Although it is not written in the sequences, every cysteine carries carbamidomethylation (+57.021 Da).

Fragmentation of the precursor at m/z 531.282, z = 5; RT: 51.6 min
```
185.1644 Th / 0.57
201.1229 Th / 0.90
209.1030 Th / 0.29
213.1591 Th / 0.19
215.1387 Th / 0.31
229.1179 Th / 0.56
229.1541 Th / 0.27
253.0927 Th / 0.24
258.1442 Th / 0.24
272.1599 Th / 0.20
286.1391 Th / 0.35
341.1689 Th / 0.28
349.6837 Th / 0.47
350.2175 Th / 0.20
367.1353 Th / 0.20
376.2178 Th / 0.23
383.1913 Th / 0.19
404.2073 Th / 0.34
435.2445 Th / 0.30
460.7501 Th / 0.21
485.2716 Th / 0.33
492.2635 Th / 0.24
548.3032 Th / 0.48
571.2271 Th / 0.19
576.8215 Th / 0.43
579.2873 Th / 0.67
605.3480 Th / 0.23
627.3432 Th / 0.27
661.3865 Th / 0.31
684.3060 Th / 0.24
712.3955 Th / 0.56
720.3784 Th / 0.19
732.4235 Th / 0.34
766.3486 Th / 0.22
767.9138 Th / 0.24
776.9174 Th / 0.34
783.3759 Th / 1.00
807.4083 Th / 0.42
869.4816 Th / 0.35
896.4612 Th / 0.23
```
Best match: unidentified
Observed mass: 2651.374 Da

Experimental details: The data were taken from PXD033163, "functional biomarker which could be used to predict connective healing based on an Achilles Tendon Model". The sample derives from Homo sapiens. The sample: material: Achilles tendon biopsy; clinical group: acute Achilles tendon rupture; method: C18 nanoLC, Q Exactive HF, data-dependent HCD. Proteins were cut into peptides with trypsin. The peptide ions were fragmented by HCD.